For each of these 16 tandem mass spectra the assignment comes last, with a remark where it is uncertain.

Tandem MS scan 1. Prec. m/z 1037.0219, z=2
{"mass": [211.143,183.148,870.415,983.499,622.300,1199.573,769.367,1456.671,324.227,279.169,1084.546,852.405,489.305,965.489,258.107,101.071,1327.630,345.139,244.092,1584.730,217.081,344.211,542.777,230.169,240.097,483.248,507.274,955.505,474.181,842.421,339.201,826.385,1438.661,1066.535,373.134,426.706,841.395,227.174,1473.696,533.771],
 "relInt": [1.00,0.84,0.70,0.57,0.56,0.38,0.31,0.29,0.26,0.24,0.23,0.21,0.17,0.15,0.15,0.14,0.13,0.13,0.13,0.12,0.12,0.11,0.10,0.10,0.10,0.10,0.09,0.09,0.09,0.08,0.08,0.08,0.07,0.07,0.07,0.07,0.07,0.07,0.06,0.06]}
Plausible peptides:
1) (tmt)-NYDFTITDQEQPLLF (almost certain)
Cleavages seen: 12 of 14 | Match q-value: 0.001
Fragment annotation: [(279.17, "y2"), (489.31, "y4"), (344.21, "b1"), (507.27, "b2"), (622.30, "b3"), (769.37, "b4"), (870.42, "b5"), (983.50, "b6"), (1084.55, "b7"), (1199.57, "b8"), (1327.63, "b9"), (1456.67, "b10"), (1584.73, "b11"), (852.41, "b5-H2O"), (965.49, "b6-H2O"), (1066.54, "b7-H2O"), (1438.66, "b10-H2O"), (842.42, "a5"), (955.51, "a6"), (183.15, "int. PL-CO"), (211.14, "int. PL"), (217.08, "int. TD"), (227.17, "int. LL"), (240.10, "int. QE-H2O"), (244.09, "int. DQ"), (258.11, "int. QE"), (324.23, "int. PLL"), (339.20, "int. QPL"), (345.14, "int. TDQ"), (373.13, "int. DQE"), (474.18, "int. TDQE"), (101.07, "imm. Q"), (230.17, "whole tag")]

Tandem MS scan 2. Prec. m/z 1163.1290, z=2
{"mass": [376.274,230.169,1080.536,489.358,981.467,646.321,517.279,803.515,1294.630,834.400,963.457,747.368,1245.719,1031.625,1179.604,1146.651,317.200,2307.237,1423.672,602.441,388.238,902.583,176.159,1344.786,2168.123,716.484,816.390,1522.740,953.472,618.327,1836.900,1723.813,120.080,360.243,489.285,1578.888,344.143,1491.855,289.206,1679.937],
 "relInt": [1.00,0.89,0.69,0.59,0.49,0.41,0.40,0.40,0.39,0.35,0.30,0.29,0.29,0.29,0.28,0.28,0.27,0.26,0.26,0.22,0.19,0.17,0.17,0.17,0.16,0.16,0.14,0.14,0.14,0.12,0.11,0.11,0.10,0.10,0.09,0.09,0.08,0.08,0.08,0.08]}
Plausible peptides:
1) (tmt)-SAEETSFVVDEVSNIIK(tmt) (almost certain)
Cleavages seen: 16 of 16 | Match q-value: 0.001
Fragment annotation: [(376.27, "y1"), (489.36, "y2"), (602.44, "y3"), (716.48, "y4"), (803.52, "y5"), (902.58, "y6"), (1031.63, "y7"), (1146.65, "y8"), (1245.72, "y9"), (1344.79, "y10"), (1491.86, "y11"), (1578.89, "y12"), (1679.94, "y13"), (317.20, "b1"), (388.24, "b2"), (517.28, "b3"), (646.32, "b4"), (747.37, "b5"), (834.40, "b6"), (981.47, "b7"), (1080.54, "b8"), (1179.60, "b9"), (1294.63, "b10"), (1423.67, "b11"), (1522.74, "b12"), (1723.81, "b14"), (1836.90, "b15"), (816.39, "b6-H2O"), (963.46, "b7-H2O"), (289.21, "a1"), (360.24, "a2"), (489.29, "a3"), (618.33, "a4"), (953.47, "a7"), (344.14, "int. VDE"), (120.08, "imm. F"), (230.17, "whole tag")]

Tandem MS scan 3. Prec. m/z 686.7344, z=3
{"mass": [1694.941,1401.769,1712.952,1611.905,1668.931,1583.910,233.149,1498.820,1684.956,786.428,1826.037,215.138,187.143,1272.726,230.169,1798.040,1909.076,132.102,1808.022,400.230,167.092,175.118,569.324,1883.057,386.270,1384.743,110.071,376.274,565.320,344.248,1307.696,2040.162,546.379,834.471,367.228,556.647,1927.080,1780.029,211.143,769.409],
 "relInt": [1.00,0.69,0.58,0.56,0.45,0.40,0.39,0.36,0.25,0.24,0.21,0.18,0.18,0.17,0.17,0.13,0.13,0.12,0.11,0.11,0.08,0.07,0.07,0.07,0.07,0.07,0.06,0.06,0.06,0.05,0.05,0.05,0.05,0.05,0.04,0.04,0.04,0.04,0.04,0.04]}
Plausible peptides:
1) (tmt)-RPTSDK(tmt)EEPLTLTL (almost certain)
Cleavages seen: 9 of 13 | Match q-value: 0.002
Fragment annotation: [(132.10, "y1"), (233.15, "y2"), (386.27, "b1"), (786.43, "b5"), (1272.73, "b7"), (1401.77, "b8"), (1498.82, "b9"), (1611.91, "b10"), (1712.95, "b11"), (1826.04, "b12"), (1927.08, "b13"), (215.14, "y2-H2O"), (769.41, "b5-NH3"), (1384.74, "b8-NH3"), (1694.94, "b11-H2O"), (1808.02, "b12-H2O"), (1909.08, "b13-H2O"), (1583.91, "a10"), (1684.96, "a11"), (1798.04, "a12"), (211.14, "int. PL"), (230.17, "whole tag")]

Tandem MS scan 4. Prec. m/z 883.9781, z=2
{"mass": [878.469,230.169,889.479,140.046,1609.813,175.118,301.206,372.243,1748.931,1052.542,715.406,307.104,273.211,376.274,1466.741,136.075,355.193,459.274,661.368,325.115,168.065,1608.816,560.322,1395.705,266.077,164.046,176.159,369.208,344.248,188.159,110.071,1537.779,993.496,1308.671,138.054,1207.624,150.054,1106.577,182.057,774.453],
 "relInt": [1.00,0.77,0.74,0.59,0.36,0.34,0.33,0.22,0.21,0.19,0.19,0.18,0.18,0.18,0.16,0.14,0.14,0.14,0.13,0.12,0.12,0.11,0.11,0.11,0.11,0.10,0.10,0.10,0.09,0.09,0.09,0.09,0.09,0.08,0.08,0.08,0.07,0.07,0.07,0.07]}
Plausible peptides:
1) (tmt)-AASTTLDYPSVGSLR (almost certain)
Cleavages seen: 9 of 14 | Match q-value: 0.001
Fragment annotation: [(175.12, "y1"), (715.41, "y7"), (878.47, "y8"), (993.50, "y9"), (1106.58, "y10"), (1207.62, "y11"), (1308.67, "y12"), (1395.71, "y13"), (1466.74, "y14"), (301.21, "b1"), (372.24, "b2"), (459.27, "b3"), (560.32, "b4"), (661.37, "b5"), (774.45, "b6"), (889.48, "b7"), (1052.54, "b8"), (273.21, "a1"), (344.25, "a2"), (136.08, "imm. Y"), (230.17, "whole tag")]

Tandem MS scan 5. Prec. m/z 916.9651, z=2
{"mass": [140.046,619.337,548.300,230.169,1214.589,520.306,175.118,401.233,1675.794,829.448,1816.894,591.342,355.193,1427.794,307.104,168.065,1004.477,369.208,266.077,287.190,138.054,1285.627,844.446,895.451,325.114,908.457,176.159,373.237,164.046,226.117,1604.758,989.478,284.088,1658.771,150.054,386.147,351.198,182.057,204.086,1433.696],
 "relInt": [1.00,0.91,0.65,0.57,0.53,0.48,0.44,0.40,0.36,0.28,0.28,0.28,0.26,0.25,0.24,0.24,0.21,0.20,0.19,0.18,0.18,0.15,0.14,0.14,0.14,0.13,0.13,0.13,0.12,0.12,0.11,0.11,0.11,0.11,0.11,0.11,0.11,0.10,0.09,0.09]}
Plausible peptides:
1) (tmt)-GNFAPQC(cam)PGTVTAQR (almost certain)
Cleavages seen: 7 of 14 | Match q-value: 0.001
Fragment annotation: [(175.12, "y1"), (829.45, "y8"), (989.48, "y9"), (1214.59, "y11"), (1285.63, "y12"), (287.19, "b1"), (401.23, "b2"), (548.30, "b3"), (619.34, "b4"), (844.45, "b6"), (1004.48, "b7"), (373.24, "a2"), (520.31, "a3"), (591.34, "a4"), (908.46, "parent-NH3 2+"), (226.12, "int. PQ"), (355.19, "int. PGTV"), (386.15, "int. PQC(cam)"), (230.17, "whole tag")]

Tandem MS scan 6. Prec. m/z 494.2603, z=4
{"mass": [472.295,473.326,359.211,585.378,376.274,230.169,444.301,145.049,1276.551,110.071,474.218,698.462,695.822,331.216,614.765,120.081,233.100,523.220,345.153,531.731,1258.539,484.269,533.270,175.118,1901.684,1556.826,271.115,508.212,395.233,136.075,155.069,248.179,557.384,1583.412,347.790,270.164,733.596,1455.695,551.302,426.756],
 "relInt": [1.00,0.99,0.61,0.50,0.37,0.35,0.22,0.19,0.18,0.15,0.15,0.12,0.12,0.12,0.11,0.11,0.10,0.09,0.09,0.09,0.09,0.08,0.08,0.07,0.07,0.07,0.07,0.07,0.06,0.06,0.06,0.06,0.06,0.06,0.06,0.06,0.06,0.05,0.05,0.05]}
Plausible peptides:
1) (tmt)-EIILVDDFSSDPK(tmt) + a potassium ion in place of a proton (+37.956 Da) (site open) (highly likely)
Fragment annotation: [(376.27, "y1"), (473.33, "y2"), (531.73, "y7 2+"), (1276.55, "y9"), (359.21, "b1"), (472.30, "b2"), (585.38, "b3"), (698.46, "b4"), (523.22, "y7-NH3 2+"), (1258.54, "y9-H2O"), (331.22, "a1"), (444.30, "a2"), (557.38, "a3"), (120.08, "imm. F"), (230.17, "whole tag")]

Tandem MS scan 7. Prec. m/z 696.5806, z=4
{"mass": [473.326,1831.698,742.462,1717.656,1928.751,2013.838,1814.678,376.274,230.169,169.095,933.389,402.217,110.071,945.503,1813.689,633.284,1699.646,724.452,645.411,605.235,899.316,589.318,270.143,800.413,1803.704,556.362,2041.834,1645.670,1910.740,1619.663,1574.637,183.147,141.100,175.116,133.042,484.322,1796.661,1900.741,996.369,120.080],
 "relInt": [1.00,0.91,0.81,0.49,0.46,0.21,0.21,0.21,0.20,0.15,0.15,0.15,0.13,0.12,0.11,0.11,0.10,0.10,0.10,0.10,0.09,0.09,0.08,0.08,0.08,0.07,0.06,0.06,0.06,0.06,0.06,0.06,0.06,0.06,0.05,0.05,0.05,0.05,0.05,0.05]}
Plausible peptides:
1) (tmt)-GDAC(cam)QGDSGGPFSVDNPLPATPK(tmt) with a calcium ion in place of two protons (+37.947 Da); the site is not settled (about even)
Fragment annotation: [(376.27, "y1"), (473.33, "y2"), (645.41, "y4"), (742.46, "y5"), (402.22, "b2"), (633.28, "b4"), (1717.66, "b15"), (1831.70, "b16"), (1928.75, "b17"), (2041.83, "b18"), (556.36, "y3-H2O"), (724.45, "y5-H2O"), (1699.65, "b15-H2O"), (1813.69, "b16-H2O"), (1814.68, "b16-NH3"), (1910.74, "b17-H2O"), (1803.70, "a16"), (2013.84, "a18"), (141.10, "int. PA-CO"), (169.10, "int. PA"), (270.14, "int. PAT"), (120.08, "imm. F"), (133.04, "imm. C(cam)"), (230.17, "whole tag")]

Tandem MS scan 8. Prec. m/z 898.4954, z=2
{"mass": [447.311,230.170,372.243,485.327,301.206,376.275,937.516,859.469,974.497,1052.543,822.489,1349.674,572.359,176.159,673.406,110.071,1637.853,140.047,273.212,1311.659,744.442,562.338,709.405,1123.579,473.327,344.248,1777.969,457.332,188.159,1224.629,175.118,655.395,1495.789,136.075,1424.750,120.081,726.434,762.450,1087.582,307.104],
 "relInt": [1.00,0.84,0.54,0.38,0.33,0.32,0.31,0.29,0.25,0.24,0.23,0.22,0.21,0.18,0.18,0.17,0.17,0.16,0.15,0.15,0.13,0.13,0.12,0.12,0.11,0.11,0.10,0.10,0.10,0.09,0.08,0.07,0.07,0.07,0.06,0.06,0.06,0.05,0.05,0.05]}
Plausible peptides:
1) (tmt)-AALSTAN(deam)DIFDAK(tmt) (almost certain)
Cleavages seen: 12 of 12 | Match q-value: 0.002
Fragment annotation: [(376.28, "y1"), (447.31, "y2"), (562.34, "y3"), (709.41, "y4"), (822.49, "y5"), (937.52, "y6"), (1052.54, "y7"), (1123.58, "y8"), (1224.63, "y9"), (1311.66, "y10"), (1424.75, "y11"), (1495.79, "y12"), (301.21, "b1"), (372.24, "b2"), (485.33, "b3"), (572.36, "b4"), (673.41, "b5"), (744.44, "b6"), (859.47, "b7"), (974.50, "b8"), (1087.58, "b9"), (1349.67, "b11"), (655.40, "b5-H2O"), (726.43, "b6-H2O"), (273.21, "a1"), (344.25, "a2"), (457.33, "a3"), (120.08, "imm. F"), (230.17, "whole tag")]

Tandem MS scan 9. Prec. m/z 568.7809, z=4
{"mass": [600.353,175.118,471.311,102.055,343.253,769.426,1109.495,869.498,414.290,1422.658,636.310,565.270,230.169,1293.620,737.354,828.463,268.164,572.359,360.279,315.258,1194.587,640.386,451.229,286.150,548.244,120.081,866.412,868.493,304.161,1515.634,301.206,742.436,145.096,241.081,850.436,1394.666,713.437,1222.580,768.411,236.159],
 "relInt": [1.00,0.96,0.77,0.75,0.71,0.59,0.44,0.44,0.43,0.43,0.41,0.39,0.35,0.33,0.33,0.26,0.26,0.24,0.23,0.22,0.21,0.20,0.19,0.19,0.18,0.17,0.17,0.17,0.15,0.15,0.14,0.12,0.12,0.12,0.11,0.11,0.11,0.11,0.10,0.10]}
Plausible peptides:
1) (tmt)-IQELDENLAELTANFER + a calcium ion in place of two protons (+37.947 Da) (site open) (highly likely)
Fragment annotation: [(175.12, "y1"), (304.16, "y2"), (451.23, "y3"), (565.27, "y4"), (636.31, "y5"), (737.35, "y6"), (850.44, "y7"), (343.25, "b1"), (471.31, "b2"), (600.35, "b3"), (713.44, "b4"), (828.46, "b5"), (1109.50, "b7"), (1222.58, "b8"), (1293.62, "b9"), (1422.66, "b10"), (286.15, "y2-H2O"), (548.24, "y4-NH3"), (315.26, "a1"), (572.36, "a3"), (1194.59, "a8"), (1394.67, "a10"), (102.06, "imm. E"), (120.08, "imm. F"), (230.17, "whole tag")]

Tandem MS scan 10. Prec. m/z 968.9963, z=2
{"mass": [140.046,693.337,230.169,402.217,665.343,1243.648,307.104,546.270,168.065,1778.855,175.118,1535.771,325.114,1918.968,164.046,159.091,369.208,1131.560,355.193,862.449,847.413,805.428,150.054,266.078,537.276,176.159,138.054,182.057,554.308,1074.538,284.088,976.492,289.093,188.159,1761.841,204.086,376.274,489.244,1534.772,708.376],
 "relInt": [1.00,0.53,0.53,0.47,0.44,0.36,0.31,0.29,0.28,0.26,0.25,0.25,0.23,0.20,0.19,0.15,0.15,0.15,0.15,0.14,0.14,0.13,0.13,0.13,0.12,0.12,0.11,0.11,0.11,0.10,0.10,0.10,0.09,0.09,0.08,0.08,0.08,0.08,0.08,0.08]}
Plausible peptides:
1) (tmt)-GDSGFPGINGPPGPPGQR isolated at M+1 (almost certain)
Cleavages seen: 11 of 17 | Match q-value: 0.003
Fragment annotation: [(175.12, "y1"), (554.31, "y5"), (708.38, "y7"), (805.43, "y8"), (862.45, "y9"), (976.49, "y10"), (1243.65, "y13"), (1534.77, "y16"), (402.22, "b2"), (489.24, "b3"), (546.27, "b4"), (693.34, "b5"), (847.41, "b7"), (1074.54, "b9"), (1131.56, "b10"), (537.28, "y5-NH3"), (665.34, "a5"), (230.17, "whole tag"), (1535.77, "y16 13C")]

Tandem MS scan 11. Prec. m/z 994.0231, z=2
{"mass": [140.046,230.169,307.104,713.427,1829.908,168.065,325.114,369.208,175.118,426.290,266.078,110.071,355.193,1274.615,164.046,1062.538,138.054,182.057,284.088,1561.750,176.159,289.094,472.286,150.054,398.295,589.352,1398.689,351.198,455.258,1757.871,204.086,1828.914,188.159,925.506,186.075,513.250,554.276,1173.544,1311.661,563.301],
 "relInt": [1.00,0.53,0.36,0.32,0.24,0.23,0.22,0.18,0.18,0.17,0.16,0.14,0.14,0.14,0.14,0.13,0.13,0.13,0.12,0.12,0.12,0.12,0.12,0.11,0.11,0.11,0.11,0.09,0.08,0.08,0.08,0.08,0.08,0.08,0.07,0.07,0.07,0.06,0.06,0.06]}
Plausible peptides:
1) (tmt)-PVYSGQSNPDIQPSLR (highly likely)
Cleavages seen: 7 of 15 | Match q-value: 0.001
Fragment annotation: [(175.12, "y1"), (472.29, "y4"), (713.43, "y6"), (925.51, "y8"), (1311.66, "y12"), (1398.69, "y13"), (1561.75, "y14"), (426.29, "b2"), (589.35, "b3"), (1062.54, "b8"), (1274.62, "b10"), (455.26, "y4-NH3"), (398.30, "a2"), (230.17, "whole tag")]

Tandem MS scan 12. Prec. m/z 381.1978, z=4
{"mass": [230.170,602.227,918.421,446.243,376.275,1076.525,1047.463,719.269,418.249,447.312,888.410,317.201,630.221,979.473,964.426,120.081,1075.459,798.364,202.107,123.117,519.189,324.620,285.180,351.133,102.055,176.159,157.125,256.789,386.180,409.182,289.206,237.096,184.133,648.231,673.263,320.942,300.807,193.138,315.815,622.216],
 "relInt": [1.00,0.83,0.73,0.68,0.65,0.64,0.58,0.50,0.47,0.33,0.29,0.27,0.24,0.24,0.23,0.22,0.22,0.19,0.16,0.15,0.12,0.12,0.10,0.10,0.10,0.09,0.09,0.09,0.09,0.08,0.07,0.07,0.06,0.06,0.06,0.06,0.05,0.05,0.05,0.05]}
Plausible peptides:
1) (tmt)-SEPAFFEAK(tmt) with a calcium ion in place of two protons (+37.947 Da) (unlocalised) (highly likely)
Fragment annotation: [(376.28, "y1"), (447.31, "y2"), (979.47, "y6"), (1076.53, "y7"), (317.20, "b1"), (446.24, "b2"), (1075.46, "b7"), (289.21, "a1"), (418.25, "a2"), (1047.46, "a7"), (630.22, "int. PAFFE(ca)"), (102.06, "imm. E"), (120.08, "imm. F"), (230.17, "whole tag")]

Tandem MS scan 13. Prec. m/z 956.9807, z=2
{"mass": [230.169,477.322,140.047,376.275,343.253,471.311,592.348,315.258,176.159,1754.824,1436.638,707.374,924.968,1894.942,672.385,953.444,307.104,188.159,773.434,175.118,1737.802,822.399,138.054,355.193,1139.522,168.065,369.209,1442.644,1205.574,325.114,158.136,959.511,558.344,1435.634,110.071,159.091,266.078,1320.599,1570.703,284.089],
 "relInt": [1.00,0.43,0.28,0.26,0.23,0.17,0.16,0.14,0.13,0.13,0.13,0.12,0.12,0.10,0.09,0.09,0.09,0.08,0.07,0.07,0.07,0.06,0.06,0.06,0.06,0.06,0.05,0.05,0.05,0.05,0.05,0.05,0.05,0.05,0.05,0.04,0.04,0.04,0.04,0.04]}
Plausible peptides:
1) (tmt)-LQSNTWMDDDTK(tmt) isolated at M+1 (almost certain)
Cleavages seen: 11 of 11 | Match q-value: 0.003
Fragment annotation: [(376.28, "y1"), (477.32, "y2"), (592.35, "y3"), (707.37, "y4"), (822.40, "y5"), (953.44, "y6"), (1139.52, "y7"), (343.25, "b1"), (471.31, "b2"), (558.34, "b3"), (672.39, "b4"), (773.43, "b5"), (959.51, "b6"), (1205.57, "b8"), (1320.60, "b9"), (1435.63, "b10"), (315.26, "a1"), (159.09, "imm. W"), (230.17, "whole tag"), (1436.64, "b10 13C")]

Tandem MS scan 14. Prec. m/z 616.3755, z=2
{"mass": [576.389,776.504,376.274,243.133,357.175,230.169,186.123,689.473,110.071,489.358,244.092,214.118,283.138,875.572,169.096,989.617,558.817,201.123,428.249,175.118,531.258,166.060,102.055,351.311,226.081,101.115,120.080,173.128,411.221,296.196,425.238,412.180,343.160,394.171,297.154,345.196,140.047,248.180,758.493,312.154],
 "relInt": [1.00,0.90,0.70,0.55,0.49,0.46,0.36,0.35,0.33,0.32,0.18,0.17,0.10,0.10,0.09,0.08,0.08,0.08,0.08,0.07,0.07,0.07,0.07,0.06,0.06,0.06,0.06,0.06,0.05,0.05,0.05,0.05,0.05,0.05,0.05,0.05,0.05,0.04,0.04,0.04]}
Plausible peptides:
1) IENVSISLK(tmt) (almost certain)
Cleavages seen: 7 of 8 | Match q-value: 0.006
Fragment annotation: [(376.27, "y1"), (489.36, "y2"), (576.39, "y3"), (689.47, "y4"), (776.50, "y5"), (875.57, "y6"), (989.62, "y7"), (243.13, "b2"), (357.18, "b3"), (758.49, "y5-H2O"), (173.13, "int. SI-CO"), (186.12, "int. NV-CO"), (201.12, "int. SI"), (214.12, "int. NV"), (226.08, "int. EN-H2O"), (244.09, "int. EN"), (343.16, "int. ENV"), (102.06, "imm. E"), (230.17, "whole tag")]

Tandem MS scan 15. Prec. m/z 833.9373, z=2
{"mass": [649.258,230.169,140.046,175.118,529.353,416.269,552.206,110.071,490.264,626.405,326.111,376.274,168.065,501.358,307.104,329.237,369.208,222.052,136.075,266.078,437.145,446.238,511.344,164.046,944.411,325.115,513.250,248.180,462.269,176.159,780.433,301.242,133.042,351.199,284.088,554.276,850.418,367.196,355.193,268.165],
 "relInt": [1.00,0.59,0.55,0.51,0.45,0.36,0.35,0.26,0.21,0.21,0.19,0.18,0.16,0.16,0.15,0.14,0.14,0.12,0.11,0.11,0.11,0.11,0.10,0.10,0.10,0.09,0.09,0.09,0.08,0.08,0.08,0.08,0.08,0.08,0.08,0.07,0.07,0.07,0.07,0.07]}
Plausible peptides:
1) (tmt)-VSLPPPPTPPEC(triox)R (highly likely)
Cleavages seen: 9 of 12
Fragment annotation: [(175.12, "y1"), (326.11, "y2"), (552.21, "y4"), (649.26, "y5"), (944.41, "y8"), (329.24, "b1"), (416.27, "b2"), (529.35, "b3"), (626.41, "b4"), (437.15, "y3-H2O"), (511.34, "b3-H2O"), (301.24, "a1"), (501.36, "a3"), (490.26, "int. PPPPT"), (230.17, "whole tag")]

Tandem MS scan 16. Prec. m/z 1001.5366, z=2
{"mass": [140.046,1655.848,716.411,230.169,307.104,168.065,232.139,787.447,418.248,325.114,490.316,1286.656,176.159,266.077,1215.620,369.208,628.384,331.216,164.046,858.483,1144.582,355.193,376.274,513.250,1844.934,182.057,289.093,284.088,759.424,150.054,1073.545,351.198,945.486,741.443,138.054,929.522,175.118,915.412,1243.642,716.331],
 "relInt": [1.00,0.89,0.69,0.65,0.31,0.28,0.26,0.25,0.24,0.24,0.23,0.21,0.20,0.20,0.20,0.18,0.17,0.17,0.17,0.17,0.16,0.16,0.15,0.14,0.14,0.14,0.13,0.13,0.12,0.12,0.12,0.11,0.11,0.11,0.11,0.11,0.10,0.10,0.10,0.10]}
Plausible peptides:
1) (tmt)-TSPLMGEQAAAPEGGK(tmt) (almost certain)
Cleavages seen: 11 of 15 | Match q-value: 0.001
Fragment annotation: [(376.27, "y1"), (490.32, "y3"), (716.41, "y5"), (787.45, "y6"), (858.48, "y7"), (929.52, "y8"), (1243.64, "y11"), (331.22, "b1"), (418.25, "b2"), (628.38, "b4"), (759.42, "b5"), (945.49, "b7"), (1073.55, "b8"), (1144.58, "b9"), (1215.62, "b10"), (1286.66, "b11"), (230.17, "whole tag")]

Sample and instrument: Biological source: Nematostella vectensis. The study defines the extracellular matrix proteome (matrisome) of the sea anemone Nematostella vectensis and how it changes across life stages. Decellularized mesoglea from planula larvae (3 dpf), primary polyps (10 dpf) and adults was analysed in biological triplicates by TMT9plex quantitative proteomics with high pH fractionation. Proteolysis: trypsin. Instrument = Q Exactive.